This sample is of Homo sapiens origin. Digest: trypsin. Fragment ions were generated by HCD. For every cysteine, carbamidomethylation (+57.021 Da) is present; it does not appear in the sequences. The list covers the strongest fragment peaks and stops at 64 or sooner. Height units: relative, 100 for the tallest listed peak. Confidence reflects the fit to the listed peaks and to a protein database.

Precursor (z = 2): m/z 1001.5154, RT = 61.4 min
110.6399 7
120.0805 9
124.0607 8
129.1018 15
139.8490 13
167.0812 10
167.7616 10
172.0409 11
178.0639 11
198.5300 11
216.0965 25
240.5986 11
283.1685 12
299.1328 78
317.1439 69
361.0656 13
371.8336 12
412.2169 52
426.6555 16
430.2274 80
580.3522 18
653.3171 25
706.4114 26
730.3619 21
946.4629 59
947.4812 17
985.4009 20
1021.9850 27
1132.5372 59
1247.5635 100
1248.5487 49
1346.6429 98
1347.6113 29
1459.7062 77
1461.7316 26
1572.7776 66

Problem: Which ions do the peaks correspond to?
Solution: 120.0805 imm F | 216.0965 b(2) | 299.1328 b(3)-H2O | 317.1439 b(3) | 412.2169 b(4)-H2O | 430.2274 b(4) | 653.3171 y(5) | 730.3619 y(13)²⁺ | 946.4629 y(8) | 1132.5372 y(10) | 1247.5635 y(11) | 1346.6429 y(12) | 1459.7062 y(13) | 1572.7776 y(14)

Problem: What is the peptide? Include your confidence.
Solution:
1. TNTIILVDADGHVTFTER, very high, 99%

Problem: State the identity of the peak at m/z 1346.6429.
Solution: Identity of m/z 1346.6429: y(12) - the last 12 residues (VDADGHVTFTER), charge 1+.